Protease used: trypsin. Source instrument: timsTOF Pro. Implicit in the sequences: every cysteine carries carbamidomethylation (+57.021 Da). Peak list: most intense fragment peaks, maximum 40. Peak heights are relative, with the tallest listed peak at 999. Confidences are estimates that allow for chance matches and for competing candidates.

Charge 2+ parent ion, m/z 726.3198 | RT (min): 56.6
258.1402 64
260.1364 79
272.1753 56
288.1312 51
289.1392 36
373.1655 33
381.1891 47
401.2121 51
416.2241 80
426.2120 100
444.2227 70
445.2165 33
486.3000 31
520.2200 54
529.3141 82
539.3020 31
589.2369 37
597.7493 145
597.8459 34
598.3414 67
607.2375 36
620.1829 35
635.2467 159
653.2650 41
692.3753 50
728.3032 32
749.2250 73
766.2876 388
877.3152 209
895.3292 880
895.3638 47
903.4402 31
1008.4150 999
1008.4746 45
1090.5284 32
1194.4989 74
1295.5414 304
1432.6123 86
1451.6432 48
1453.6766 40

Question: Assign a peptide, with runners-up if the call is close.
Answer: GVTWIEMDDEEK
P(correct): 99%

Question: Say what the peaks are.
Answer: 520.22: y4+ | 635.25: y5+ | 766.29: y6+ | 895.33: y7+ | 1008.42: y8+ | 1194.50: y9+ | 597.75: y9++ | 1295.54: y10+ | 258.14: b3+ | 444.22: b4+ | 877.32: y7-H2O+ | 589.24: y9-NH3++ | 426.21: b4-H2O+ | 539.30: b5-H2O+ | 416.22: a4+ | 260.14: int. TW-CO | 288.13: int. TW

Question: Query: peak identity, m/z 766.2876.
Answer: m/z 766.2876 = y6+; the last 6 residues (MDDEEK), charge 1+.

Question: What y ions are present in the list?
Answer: y4, y5, y6, y7, y8, y9 and y10.